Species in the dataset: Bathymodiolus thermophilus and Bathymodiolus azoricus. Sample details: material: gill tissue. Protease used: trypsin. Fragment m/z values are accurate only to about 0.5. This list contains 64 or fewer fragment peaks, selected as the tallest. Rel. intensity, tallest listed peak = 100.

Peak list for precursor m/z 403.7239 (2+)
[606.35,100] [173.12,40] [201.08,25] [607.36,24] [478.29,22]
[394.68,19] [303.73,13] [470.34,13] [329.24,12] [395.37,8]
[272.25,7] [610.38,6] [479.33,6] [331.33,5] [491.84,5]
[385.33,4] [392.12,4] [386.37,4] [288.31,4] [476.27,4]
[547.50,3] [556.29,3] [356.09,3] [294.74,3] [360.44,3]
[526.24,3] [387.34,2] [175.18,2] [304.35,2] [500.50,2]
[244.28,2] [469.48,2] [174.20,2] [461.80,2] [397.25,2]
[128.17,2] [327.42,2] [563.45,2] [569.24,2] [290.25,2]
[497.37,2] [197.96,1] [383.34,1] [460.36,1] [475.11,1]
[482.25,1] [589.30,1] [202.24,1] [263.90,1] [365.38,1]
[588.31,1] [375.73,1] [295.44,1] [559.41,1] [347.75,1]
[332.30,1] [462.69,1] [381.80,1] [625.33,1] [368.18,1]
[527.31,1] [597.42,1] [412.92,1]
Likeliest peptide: SIQFSPK (0.98)
Theoretical neutral mass: 805.4334 Da | Precursor mass error: -0.2 ppm | Matched intensity: 68% | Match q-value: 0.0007 | Residues the ladder does not order: S1-I2, S5-K7
Labelled peaks:
331.33	y3+
478.29	y4+
606.35	y5+
303.73	y5++
201.08	b2+
329.24	b3+
476.27	b4+
173.12	a2+
394.68	precursor-H2O++
479.33	y4+ iso1
607.36	y5+ iso1